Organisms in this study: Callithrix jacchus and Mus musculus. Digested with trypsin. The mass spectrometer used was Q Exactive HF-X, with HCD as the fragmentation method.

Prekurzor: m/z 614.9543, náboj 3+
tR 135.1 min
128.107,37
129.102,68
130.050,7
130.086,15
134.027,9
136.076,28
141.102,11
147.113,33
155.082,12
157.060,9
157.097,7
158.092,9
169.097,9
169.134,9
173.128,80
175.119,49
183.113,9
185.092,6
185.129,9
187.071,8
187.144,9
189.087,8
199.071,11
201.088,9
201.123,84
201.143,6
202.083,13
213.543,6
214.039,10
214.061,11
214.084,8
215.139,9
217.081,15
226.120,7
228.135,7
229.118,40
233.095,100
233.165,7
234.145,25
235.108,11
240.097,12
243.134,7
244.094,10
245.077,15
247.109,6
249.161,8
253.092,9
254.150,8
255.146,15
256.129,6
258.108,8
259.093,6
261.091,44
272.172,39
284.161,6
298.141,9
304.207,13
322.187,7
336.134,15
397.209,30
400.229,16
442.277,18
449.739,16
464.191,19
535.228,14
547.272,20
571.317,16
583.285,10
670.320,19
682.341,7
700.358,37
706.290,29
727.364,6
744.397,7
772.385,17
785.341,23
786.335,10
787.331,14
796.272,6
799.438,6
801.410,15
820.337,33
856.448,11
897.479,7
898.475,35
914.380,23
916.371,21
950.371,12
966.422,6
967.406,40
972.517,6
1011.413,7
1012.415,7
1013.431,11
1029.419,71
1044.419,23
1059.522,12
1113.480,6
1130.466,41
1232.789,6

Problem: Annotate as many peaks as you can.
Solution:
* 175.119 = y1
* 272.172 = y2
* 442.277 = y4
* 571.317 = y5
* 700.358 = y6
* 799.438 = y7
* 856.448 = y8
* 787.331 = b9
* 916.371 = b10
* 1044.419 = b12
* 786.335 = b17^2
* 158.092 = y1-NH3
* 255.146 = y2-NH3
* 682.341 = y6-H2O
* 183.113 = b2-NH3
* 298.141 = b3-NH3

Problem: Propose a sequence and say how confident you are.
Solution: KAN[Deamidated]GGEGGDEAGVEEAVPR (confidence 85%)

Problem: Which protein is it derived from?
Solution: Cdc42 effector protein 4 (CDC42EP4, U3FV28, Callithrix jacchus), residues 146 to 164.